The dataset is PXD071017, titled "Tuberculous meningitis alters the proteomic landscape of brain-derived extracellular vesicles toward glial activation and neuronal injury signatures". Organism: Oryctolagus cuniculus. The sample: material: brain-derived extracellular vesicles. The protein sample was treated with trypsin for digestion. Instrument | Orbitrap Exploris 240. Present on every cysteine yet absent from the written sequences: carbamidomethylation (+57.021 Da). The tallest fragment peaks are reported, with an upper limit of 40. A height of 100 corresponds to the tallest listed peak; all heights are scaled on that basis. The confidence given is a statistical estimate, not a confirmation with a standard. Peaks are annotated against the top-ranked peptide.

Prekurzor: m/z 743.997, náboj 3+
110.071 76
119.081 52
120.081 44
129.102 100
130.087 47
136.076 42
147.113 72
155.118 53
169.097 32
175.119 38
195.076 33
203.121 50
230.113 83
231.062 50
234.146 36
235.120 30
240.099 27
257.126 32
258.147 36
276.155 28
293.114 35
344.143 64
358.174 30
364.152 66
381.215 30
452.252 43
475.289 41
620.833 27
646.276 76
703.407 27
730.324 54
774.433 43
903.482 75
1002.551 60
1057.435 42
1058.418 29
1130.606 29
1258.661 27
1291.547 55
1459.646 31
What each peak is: 147.113 (y_1+ +K); 276.155 (y_2+ +E); 1057.435 (y_9+); 1291.547 (y_11+ +PH); 646.276 (y_11++); 1459.646 (y_13+ +PA); 730.324 (y_13++); 231.062 (b_2+ +DD); 344.143 (b_3+ +I); 129.102 (y_1-H2O+); 130.087 (y_1-NH3+); 258.147 (y_2-H2O+); 110.071 (immonium H); 136.076 (immonium Y)
Candidate peptides:
#1 DDIIENAPAPHSEEYSGEEK | 0.90
Mods: none
Chemical formula: C94H140N24O39
Monoisotopic mass: 2228.9710 Da
Backbone bonds with an ion: 7 of 19
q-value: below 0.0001
Species: Oryctolagus cuniculus
Precursor neutral mass: 2228.969 Da
Residues whose order the peaks leave open: I4-A7, P8-A9, P10-H11, S12-E18
Probably co-isolated: TQQQVEAEVTNIK, 2+, precursor 744.39. Ions: 230.113 (b_2+); 358.174 (b_3+); 475.289 (y_4+); 774.433 (y_7+); 903.482 (y_8+); 1002.551 (y_9+); 1130.606 (y_10+); 1258.661 (y_11+)